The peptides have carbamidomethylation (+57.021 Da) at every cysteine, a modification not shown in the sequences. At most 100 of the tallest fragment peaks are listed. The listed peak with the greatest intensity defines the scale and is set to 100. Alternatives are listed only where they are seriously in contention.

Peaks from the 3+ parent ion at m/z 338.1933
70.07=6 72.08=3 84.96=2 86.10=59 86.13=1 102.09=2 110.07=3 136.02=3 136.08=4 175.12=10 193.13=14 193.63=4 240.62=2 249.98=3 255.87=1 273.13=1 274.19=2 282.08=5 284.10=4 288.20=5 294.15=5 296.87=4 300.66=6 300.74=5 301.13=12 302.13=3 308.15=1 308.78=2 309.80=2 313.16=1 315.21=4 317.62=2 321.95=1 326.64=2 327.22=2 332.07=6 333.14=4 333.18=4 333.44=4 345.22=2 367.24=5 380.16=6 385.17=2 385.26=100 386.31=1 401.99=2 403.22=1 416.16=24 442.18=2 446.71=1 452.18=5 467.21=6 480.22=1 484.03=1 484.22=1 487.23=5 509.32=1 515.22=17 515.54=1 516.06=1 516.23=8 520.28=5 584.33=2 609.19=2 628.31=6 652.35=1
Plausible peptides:
1. YHDVLPLR: 0.99
Modified residues: none | Elemental formula: C47H73N13O12 | Precursor error: +7.8 ppm | Backbone bonds with an ion: 6 of 7 | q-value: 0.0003 | Species: Haloferax mediterranei | Observed mass: 1011.558 Da | Order not shown by the fragments: Y1-H2
Peaks accounted for:
immonium P 70.07
immonium V 72.08
immonium L/I 86.10
immonium Y 136.08
y1 175.12
y3^2+ 193.13
y2 288.20
b2 301.13
y3 385.26
b3 416.16
b4 515.22
b5 628.31

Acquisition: Source organism: Haloferax mediterranei ATCC 33500. Sample conditions: strain: R-4 (ATCC 33500); material: membrane fraction (detergent micelles); genotype: wild type; treatment: anaerobic with 50 mM nitrate (denitrifying); time: 6 days anaerobic incubation; medium: 20% salt water with 0.5% yeast extract; extract: Triton X-100 solubilised membrane proteins; method: reversed-phase peptide LC, positive ESI QTOF, Auto MS/MS. Protease used: trypsin. The spectra were recorded with CID fragmentation.